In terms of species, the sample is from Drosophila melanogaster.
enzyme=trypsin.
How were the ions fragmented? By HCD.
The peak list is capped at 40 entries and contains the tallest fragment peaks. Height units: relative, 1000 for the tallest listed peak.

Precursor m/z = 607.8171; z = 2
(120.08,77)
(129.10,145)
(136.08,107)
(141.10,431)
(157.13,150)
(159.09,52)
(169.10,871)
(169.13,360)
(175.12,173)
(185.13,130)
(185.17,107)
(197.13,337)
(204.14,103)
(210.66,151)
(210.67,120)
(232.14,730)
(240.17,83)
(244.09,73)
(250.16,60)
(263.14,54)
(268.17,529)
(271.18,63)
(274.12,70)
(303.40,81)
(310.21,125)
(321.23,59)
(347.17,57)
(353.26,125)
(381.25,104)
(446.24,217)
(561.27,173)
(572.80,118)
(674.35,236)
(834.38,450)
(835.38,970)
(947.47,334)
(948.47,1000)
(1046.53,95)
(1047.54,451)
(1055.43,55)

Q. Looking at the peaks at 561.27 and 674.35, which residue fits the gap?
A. The spacing comes out at 113.08. That corresponds to leucine or isoleucine (L/I), residue mass 113.08.

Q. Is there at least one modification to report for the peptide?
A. Yep: carbamidomethylation on C5.

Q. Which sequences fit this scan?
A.
1. APVIC[+57.0215]LDVDGR	99%

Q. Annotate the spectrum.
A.
- y1+, 175.12
- y2+, 232.14
- y3+, 347.17
- y4+, 446.24
- y5+, 561.27
- y6+, 674.35
- y7+, 834.38
- y8+, 947.47
- y9+, 1046.53
- b2+, 169.10
- b3+, 268.17
- b4+, 381.25
- b3-H2O+, 250.16
- a2+, 141.10
- a3+, 240.17
- a4+, 353.26
- internal PV-CO, 169.13
- internal PV, 197.13
- internal IC[+57.0215], 274.12
- internal PVI, 310.21

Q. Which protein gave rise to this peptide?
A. EG:BACR7A4.9 protein (EG:BACR7A4.9, Q9NF72), residues 395 to 405 (shared; other genes: 2).

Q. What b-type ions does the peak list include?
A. b2, b3 and b4.

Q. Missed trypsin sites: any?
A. There are none.